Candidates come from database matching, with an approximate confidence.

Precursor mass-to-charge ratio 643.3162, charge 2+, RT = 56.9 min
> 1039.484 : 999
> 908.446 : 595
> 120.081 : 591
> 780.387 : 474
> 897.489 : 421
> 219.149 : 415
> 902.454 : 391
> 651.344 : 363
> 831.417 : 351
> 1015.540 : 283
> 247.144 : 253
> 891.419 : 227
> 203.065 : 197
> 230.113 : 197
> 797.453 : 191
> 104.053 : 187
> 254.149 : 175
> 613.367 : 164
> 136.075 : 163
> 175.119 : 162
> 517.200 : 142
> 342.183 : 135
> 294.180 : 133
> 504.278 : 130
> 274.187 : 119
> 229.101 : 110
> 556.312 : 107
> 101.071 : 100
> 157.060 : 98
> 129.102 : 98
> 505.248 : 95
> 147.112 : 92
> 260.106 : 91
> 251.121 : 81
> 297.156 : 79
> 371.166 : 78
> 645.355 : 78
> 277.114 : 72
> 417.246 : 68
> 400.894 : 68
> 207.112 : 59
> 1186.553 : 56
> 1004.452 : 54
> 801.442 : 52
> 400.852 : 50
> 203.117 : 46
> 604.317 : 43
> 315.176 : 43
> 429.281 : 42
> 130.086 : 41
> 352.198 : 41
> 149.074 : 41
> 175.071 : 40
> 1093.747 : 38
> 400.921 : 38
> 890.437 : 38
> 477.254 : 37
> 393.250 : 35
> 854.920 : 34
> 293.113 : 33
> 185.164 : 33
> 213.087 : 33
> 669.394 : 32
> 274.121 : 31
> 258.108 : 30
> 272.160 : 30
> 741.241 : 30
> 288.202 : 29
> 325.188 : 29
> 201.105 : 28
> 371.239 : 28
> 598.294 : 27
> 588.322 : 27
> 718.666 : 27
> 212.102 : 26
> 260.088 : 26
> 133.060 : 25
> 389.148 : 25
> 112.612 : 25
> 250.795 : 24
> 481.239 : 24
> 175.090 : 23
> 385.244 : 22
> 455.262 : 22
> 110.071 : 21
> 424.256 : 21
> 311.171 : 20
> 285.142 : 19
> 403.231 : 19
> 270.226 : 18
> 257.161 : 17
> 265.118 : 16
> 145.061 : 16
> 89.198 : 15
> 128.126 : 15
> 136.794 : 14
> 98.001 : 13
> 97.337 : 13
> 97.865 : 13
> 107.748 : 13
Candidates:
#1 VFMQEFTEVR (0.99)
Formula: C58H88N14O17S
Calculated mass: 1284.6173 Da
Explained intensity: 48%
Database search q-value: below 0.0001
From protein: Arp2/3 complex 34 kDa subunit (G4VMP1)
Position in protein: 182-191
Species: Schistosoma mansoni
Neutral mass: 1284.618 Da
Residues the ladder does not order: none
Ion assignments: 101.071 -> imm(Q) | 104.053 -> imm(M) | 120.081 -> imm(F) | 175.119 -> y1+ | 219.149 -> a2+ | 230.113 -> int. QE-CO | 247.144 -> b2+ | 257.161 -> y2-NH3+ | 258.108 -> int. QE | 260.106 -> int. MQ | 274.187 -> y2+ | 389.148 -> int. MQE | 403.231 -> y3+ | 504.278 -> y4+ | 651.344 -> y5+ | 780.387 -> y6+ | 890.437 -> y7-H2O+ | 891.419 -> y7-NH3+ | 908.446 -> y7+ | 1039.484 -> y8+ | 1186.553 -> y9+
Probable second peptide in the scan: ATVLAGELDELR, 2+, precursor 643.85. Ions: 272.160 -> b3+ | 288.202 -> y2+ | 385.244 -> b4+ | 417.246 -> y3+ | 645.355 -> y5+ | 831.417 -> y7+ | 902.454 -> y8+ | 1015.540 -> y9+

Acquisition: The sample analysed here came from Schistosoma mansoni. Sample conditions: material: esophageal fragment of adult worm; time: adult, 45 days after mouse infection. The proteins had been digested by trypsin. Data acquired on Q Exactive HF.